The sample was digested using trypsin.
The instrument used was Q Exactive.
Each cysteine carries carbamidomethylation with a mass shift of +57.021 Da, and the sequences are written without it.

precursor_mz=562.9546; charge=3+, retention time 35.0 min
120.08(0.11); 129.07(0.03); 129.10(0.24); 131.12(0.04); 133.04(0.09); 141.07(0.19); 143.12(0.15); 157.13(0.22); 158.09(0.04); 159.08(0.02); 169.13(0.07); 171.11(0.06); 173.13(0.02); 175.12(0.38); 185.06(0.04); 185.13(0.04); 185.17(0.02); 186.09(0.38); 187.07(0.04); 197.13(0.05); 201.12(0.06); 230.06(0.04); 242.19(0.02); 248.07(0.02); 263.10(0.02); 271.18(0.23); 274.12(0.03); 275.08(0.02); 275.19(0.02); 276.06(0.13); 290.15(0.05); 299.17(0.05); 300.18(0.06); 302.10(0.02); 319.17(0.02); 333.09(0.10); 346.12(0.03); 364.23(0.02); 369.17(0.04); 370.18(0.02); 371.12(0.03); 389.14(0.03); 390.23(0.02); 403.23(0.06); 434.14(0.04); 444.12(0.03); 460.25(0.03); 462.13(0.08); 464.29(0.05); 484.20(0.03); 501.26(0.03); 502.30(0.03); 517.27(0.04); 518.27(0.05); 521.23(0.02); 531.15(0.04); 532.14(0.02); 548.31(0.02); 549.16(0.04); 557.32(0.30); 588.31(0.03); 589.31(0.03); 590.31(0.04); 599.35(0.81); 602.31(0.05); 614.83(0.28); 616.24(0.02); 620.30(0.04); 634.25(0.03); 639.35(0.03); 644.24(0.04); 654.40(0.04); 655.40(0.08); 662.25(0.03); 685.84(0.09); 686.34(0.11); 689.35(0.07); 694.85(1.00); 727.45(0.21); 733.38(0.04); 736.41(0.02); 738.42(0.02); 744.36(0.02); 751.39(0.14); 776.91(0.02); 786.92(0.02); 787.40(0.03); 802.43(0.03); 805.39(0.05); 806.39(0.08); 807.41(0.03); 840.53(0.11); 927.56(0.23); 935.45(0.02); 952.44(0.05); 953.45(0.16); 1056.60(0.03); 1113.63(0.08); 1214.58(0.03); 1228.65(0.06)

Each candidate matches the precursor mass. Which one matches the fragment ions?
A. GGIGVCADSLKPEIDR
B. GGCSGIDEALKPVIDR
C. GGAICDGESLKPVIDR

Option C. Matches (b and y ions) = 4 for A, 11 for B and 20 for C.

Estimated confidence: 0.99
Fragment matches:
int(GA) 129.07
C(cam) immonium 133.04
int(AI-28) 157.13
a3 158.09
int(GE-28) 159.08
int(PV-28) 169.13
int(SL-28) 173.13
y1 175.12
int(AI) 185.13
b3 186.09
int(GE) 187.07
int(PV) 197.13
int(SL) 201.12
int(LK) 242.19
int(CD-28) 248.07
a4 271.18
int(IC) 274.12
int(CD) 276.06
y2 290.15
b4 299.17
y5(2+) 300.18
int(DGE) 302.10
int(CDG) 333.09
y6(2+) 364.23
y3 403.23
int(CDGE) 462.13
y8(2+) 464.29
y13(3+) 501.26
y4 502.30
y10-18(2+) 548.31
y10(2+) 557.32
y5 599.35
y11(2+) 614.83
y12-18(2+) 685.84
y12-17(2+) 686.34
y12(2+) 694.85
y6 727.45
y13(2+) 751.39
y7 840.53
y8 927.56
y9 1056.60
y10 1113.63
y11 1228.65